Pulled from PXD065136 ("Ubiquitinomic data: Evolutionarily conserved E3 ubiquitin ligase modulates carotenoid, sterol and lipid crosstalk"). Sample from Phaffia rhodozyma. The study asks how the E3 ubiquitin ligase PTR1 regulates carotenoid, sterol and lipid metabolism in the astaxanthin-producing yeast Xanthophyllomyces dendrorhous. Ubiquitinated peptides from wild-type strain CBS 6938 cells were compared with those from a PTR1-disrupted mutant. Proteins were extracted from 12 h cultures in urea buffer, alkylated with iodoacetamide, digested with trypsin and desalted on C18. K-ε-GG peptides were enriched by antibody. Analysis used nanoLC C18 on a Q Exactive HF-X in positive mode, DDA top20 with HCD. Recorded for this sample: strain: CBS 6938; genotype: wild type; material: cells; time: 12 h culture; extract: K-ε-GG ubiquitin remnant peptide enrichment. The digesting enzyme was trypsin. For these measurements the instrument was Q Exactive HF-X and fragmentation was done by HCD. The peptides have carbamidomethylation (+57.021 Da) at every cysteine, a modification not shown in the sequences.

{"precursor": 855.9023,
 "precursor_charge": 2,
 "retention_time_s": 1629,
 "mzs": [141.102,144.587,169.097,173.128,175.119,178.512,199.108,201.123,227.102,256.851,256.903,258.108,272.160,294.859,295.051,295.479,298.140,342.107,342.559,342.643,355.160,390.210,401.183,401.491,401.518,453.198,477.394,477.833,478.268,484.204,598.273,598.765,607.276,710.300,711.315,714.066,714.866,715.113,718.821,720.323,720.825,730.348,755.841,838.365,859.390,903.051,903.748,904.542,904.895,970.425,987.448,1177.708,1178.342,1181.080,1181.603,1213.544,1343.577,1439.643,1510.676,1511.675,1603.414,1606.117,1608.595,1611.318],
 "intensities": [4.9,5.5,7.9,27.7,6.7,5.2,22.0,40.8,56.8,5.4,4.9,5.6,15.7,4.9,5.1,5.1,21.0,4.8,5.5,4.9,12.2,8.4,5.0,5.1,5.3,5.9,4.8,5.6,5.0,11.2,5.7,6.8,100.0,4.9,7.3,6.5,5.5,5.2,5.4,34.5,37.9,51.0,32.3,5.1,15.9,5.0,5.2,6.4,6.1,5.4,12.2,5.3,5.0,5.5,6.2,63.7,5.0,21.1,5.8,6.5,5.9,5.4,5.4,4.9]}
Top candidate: TVAPEPEQEPNESQR - 0.99
Chemical formula: C70H111N21O29
Error: +2.6 ppm
Share of listed intensity explained: 78%
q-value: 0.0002
Observed mass: 1709.790 Da
Residues the ladder does not order: T1-V2, P4-E5, P6-E7, P10-E12, S13-Q14
Peak assignments:
ion	m/z
internal AP-CO	141.102
internal AP	169.097
a2	173.128
y1	175.119
internal PE-CO	199.108
b2	201.123
internal PE	227.102
internal EQ	258.108
b3	272.160
internal APE	298.140
internal PEQ	355.160
y3	390.210
internal PEPE	453.198
internal EPEQ	484.204
y10-H2O++	598.273
y10-NH3++	598.765
y10++	607.276
internal PEPEQE	710.300
y12-H2O++	711.315
y12++	720.323
y12++ isotope	720.825
y6	730.348
y13++	755.841
y7	859.390
y8-NH3	970.425
y8	987.448
y10	1213.544
y12	1439.643
y13	1510.676
y13 isotope	1511.675